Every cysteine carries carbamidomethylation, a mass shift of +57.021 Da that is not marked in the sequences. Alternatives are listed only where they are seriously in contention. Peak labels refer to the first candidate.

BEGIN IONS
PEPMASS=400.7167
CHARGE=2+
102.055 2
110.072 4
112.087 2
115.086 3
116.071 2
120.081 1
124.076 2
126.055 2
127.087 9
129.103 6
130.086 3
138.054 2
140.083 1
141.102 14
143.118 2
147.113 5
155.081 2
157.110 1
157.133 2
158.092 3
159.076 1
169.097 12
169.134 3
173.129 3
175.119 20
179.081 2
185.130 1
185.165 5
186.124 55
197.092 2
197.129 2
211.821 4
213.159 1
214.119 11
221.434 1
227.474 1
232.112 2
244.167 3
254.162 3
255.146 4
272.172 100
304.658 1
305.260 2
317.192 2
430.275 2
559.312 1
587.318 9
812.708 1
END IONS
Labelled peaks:
m/z 175.119: y1 +R
m/z 272.172: y2 +P
m/z 587.318: y5 +LSD
m/z 214.119: b2 +NV
m/z 157.110: y1-H2O
m/z 158.092: y1-NH3
m/z 254.162: y2-H2O
m/z 255.146: y2-NH3
m/z 197.092: b2-NH3
m/z 186.124: a2
m/z 185.165: internal VL-CO
m/z 213.159: internal VL
m/z 112.087: immonium R-NH3
Proposed peptide: NVLSDPR, probability 0.50
Precursor neutral mass: 799.419 Da

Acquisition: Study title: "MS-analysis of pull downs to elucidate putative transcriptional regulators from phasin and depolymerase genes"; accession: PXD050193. Organism of origin: Cupriavidus necator H16. Promoter pull-down assays with crude protein extracts of a Ralstonia eutropha (Cupriavidus necator) H16-derived PHA copolymer-producing strain were used to find putative transcriptional regulators of the phasin gene phaP1 and the depolymerase genes phaZ3 and phaZ5. Extracts came from the growth phase (24 h, basal PHA) and the PHA-accumulation phase (72 h) on canola oil. Sample conditions: strain: Re2058/pCB113 (derived from H16); material: promoter pull-down eluate from crude protein extract; medium: mineral salts medium with canola oil and urea; treatment: promoter DNA pull-down. The protease here was trypsin. Source instrument: Q Exactive HF. Fragments with a clear isotope pattern were recalculated as singly charged ions.